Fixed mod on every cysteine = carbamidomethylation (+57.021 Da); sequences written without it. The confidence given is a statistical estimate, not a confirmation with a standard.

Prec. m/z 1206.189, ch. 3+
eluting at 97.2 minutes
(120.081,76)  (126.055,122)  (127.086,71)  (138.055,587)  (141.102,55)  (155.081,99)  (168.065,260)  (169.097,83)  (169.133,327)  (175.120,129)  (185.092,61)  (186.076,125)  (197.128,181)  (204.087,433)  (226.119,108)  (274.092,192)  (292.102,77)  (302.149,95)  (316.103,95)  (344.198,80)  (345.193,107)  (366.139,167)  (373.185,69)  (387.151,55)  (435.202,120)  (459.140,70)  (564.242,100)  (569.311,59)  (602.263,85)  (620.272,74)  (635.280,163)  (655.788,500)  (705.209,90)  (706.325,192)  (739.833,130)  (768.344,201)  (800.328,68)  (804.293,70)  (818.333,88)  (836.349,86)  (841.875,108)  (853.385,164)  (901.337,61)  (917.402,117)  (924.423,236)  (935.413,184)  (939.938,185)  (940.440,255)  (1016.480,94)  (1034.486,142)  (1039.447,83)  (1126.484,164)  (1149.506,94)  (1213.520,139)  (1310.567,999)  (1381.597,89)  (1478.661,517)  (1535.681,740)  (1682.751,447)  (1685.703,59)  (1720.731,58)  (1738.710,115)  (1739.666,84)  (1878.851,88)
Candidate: TTGCSLSEVVDMDGDGNPVFGPAPSSDAFAAEMER - 0.99
PTMs: only the fixed ones | Chemical formula: C150H230N40O58S3 | Theoretical neutral mass: 3615.5440 Da | Bonds covered: 21 of 34 | Protein: Vitellogenin domain-containing protein (apobb.1, A0A8C4GX89) | Protein positions: 82-116 | Organism: Dicentrarchus labrax | Observed mass: 3615.545 Da | Order taken from the database: T1-L6, S7-E8, M12-N17, P18-V19, M33-E34
Annotation: 1310.567 is y12 | 1535.681 is y15 | 1478.661 is y14 | 655.788 is y12(2+) | 1682.751 is y16 | 169.133 is int(PV-28) | 940.440 is y18(2+) isotope | 924.423 is y8 | 768.344 is y15(2+) | 706.325 is y6 | 939.938 is y18(2+) | 935.413 is b9 | 197.128 is int(PV) | 853.385 is y7 | 1126.484 is y10 | 635.280 is y5 | 1034.486 is b10 | 1213.520 is y11 | 739.833 is y14(2+) | 175.120 is y1 | 435.202 is y3 | 917.402 is b9-18 | 1738.710 is b17 | 226.119 is int(GPA) | 841.875 is y16(2+) | 564.242 is y4 | 155.081 is int(GP) | 302.149 is int(FGP) | 1016.480 is b10-18 | 1149.506 is b11 | 1381.597 is y13 | 818.333 is b8-18 | 1878.851 is y18 | 836.349 is b8 | 602.263 is b6-18 | 1039.447 is y9 | 169.097 is int(PA) | 344.198 is int(PVF) | 120.081 is imm(F) | 620.272 is b6 | 127.086 is int(GP-28) | 373.185 is int(FGPA) | 185.092 is b2-18 | 569.311 is int(PVFGPA) | 387.151 is int(PSSD) | 141.102 is int(PA-28)

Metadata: This one is from Dicentrarchus labrax. Sample conditions: material: blood serum. Protein digestion was performed with trypsin. Recorded on Orbitrap Exploris 480.